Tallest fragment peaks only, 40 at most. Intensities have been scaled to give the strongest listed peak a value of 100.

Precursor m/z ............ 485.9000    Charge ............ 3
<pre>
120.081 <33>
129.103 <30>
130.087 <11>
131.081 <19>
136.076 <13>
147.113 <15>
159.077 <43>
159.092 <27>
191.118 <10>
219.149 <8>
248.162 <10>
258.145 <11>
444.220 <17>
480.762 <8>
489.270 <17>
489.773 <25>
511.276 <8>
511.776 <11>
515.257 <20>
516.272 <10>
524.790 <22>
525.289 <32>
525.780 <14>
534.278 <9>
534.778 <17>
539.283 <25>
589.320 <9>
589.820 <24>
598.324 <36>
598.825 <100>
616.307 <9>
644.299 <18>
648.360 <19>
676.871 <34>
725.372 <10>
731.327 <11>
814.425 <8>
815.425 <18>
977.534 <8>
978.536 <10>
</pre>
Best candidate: SRAEAESWYQTK, 99%
Molecular formula: C63H94N18O22 | Calculated monoisotopic mass: 1454.6790 Da | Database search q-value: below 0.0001
Interpreted peaks:
<pre>
120.081 <33> = n/a
129.103 <30> = y1-H2O+
130.087 <11> = y1-NH3+
131.081 <19> = n/a
136.076 <13> = Imm-Y
147.113 <15> = y1+
159.077 <43> = n/a
159.092 <27> = Imm-W
191.118 <10> = n/a
219.149 <8> = n/a
248.162 <10> = y2+
258.145 <11> = n/a
444.220 <17> = b4+
480.762 <8> = n/a
489.270 <17> = n/a
489.773 <25> = n/a
511.276 <8> = n/a
511.776 <11> = n/a
515.257 <20> = b5+
516.272 <10> = n/a
524.790 <22> = n/a
525.289 <32> = n/a
525.780 <14> = n/a
534.278 <9> = n/a
534.778 <17> = n/a
539.283 <25> = y4+
589.320 <9> = n/a
589.820 <24> = n/a
598.324 <36> = n/a
598.825 <100> = n/a
616.307 <9> = a6+
644.299 <18> = b6+
648.360 <19> = n/a
676.871 <34> = n/a
725.372 <10> = n/a
731.327 <11> = b7+
814.425 <8> = n/a
815.425 <18> = n/a
977.534 <8> = n/a
978.536 <10> = n/a
</pre>

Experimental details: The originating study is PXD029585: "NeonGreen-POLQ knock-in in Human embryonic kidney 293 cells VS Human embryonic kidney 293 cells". Material from Homo sapiens was analysed. Experimental condition: strain: HEK-293T; material: nuclear extract; extract: mNeonGreen-Trap immunoprecipitation. Digestion was done with trypsin. Measured on Orbitrap Exploris 480 (HCD).